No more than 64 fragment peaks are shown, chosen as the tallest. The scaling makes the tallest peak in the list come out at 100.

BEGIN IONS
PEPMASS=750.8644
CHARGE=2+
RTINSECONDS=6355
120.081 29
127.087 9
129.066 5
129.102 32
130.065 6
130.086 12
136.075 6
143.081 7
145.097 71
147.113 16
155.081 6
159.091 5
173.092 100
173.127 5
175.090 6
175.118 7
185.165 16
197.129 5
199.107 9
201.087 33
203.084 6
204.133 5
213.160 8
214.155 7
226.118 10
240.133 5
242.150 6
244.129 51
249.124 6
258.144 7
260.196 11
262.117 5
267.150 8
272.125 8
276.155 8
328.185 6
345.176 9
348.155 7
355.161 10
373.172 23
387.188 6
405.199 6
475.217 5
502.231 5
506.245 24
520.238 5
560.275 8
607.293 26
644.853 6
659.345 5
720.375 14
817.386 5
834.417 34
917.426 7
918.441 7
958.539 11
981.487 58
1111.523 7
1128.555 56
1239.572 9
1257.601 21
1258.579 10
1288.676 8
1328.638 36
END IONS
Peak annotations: y1 +K 147.113; y2 +E 276.155; y3 +E 405.199; y4 +T 506.245; y5 +T 607.293; y6 +L 720.375; y7 +N 834.417; y8 +F 981.487; y9 +F 1128.555; y10 +E 1257.601; y11 +A 1328.638; b2 +TA 173.092; b3 +A 244.129; b4 +E 373.172; b5 +F 520.238; y1-H2O 129.102; y1-NH3 130.086; y2-H2O 258.144; y3-H2O 387.188; y7-NH3 817.386; y9-NH3 1111.523; b2-H2O 155.081; b3-H2O 226.118; b4-H2O 355.161; b5-H2O 502.231; a2 145.097; a4 345.176; AA internal 143.081; AE internal 201.087; FN internal 262.117; AAE internal 272.125; AEF internal 348.155; imm F 120.081
Likeliest peptide: TAAEFFNLTTEEK
Confidence: 0.99
Precursor error: -0.1 ppm | Explained intensity: 77% | Cleavages seen: 11 of 12 | Neutral mass: 1499.714 Da | Order taken from the database: T1-A2

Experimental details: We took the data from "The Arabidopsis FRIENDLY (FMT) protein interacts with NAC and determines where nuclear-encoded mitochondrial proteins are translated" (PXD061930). Organism: Arabidopsis thaliana. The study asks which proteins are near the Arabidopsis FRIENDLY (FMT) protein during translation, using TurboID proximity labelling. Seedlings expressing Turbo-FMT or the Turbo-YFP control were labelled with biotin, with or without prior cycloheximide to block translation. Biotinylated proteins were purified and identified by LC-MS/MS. Enzyme used for proteolysis: trypsin. Spectra were acquired on Q Exactive Plus.